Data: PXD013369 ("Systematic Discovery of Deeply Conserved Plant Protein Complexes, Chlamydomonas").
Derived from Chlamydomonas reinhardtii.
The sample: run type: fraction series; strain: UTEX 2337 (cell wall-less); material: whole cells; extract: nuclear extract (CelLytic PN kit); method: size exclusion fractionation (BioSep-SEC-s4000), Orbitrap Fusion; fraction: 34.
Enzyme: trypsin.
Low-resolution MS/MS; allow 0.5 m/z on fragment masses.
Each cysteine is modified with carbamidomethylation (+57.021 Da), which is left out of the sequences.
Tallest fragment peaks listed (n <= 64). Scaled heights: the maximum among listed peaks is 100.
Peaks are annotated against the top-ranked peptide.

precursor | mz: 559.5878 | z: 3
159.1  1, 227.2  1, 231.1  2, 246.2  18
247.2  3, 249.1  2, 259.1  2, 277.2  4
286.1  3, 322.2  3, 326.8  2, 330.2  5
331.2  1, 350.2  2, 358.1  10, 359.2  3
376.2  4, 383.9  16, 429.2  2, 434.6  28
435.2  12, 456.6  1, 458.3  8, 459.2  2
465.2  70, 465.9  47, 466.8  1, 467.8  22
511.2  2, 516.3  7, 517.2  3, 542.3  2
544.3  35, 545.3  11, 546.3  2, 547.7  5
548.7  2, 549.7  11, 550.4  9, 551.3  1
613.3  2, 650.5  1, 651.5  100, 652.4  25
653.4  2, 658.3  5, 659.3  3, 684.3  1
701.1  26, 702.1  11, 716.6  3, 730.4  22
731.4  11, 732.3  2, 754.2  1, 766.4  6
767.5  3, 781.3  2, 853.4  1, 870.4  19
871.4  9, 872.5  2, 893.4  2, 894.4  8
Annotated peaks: 246.2 (y2), 458.3 (y4), 766.4 (y7), 383.9 (y7(2+)), 465.2 (y8(2+)), 651.5 (y10(2+)), 434.6 (y10(3+)), 701.1 (y11(2+)), 467.8 (y11(3+)), 277.2 (b2), 376.2 (b3), 716.6 (b11(2+)), 358.1 (b3-H2O), 544.3 (b4-H2O), 730.4 (b5-H2O), 893.4 (b6-H2O), 249.1 (a2), 549.7 (y9-NH3(2+) or y9-H2O(2+)), 359.2 (b3-H2O iso1), 459.2 (y4 iso1), 545.3 (b4-H2O iso1), 731.4 (b5-H2O iso1), 767.5 (y7 iso1)
Candidate: EFVWWYNGHPDAR - secure, 99%
Modifications: none
Formula: C80H101N21O20
Calculated mass: 1675.7532 Da
Precursor mass error: -6.9 ppm
Explained intensity: 66%
Observed mass: 1675.742 Da